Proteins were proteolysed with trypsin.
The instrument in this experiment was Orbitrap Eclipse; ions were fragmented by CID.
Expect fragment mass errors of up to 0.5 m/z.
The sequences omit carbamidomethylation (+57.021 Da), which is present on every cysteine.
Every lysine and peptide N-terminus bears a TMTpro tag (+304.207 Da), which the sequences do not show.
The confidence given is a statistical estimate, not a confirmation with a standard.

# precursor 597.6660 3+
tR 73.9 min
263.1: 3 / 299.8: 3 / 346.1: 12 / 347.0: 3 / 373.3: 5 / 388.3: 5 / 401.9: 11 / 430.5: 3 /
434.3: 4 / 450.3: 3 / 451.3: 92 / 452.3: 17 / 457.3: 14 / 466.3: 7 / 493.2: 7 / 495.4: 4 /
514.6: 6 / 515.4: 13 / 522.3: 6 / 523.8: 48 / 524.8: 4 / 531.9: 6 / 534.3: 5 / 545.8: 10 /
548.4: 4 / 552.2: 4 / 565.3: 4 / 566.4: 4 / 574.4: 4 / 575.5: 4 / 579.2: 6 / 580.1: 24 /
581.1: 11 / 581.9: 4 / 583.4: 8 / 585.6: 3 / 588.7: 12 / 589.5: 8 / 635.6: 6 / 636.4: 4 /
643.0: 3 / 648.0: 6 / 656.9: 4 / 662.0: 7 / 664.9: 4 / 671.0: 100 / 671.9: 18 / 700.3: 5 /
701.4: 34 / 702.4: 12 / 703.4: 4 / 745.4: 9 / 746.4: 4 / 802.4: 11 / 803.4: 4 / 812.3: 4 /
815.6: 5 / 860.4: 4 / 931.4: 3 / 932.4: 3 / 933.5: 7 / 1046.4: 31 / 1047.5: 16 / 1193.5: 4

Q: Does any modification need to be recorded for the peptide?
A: None.

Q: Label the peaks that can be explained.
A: 451.3 is y_1 +K, 745.4 is y_3 +FF, 860.4 is y_4 +D, 495.4 is y_5(2+) +E, 545.8 is y_6(2+) +T, 701.4 is b_4, 802.4 is b_5 +T, 401.9 is b_5(2+), 931.4 is b_6 +E, 466.3 is b_6(2+), 1046.4 is b_7 +D, 523.8 is b_7(2+), 671.0 is b_9(2+) +FF, 457.3 is b_6-H2O(2+), 452.3 is y_1+i, 702.4 is b_4+i, 746.4 is y_3+i, 803.4 is b_5+i, 1047.5 is b_7+i

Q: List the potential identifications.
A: EGPITEDFFK, firm, 99%

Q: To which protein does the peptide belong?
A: Conserved oligomeric Golgi complex subunit 6 (COG6, Q9Y2V7), residues 175 to 184.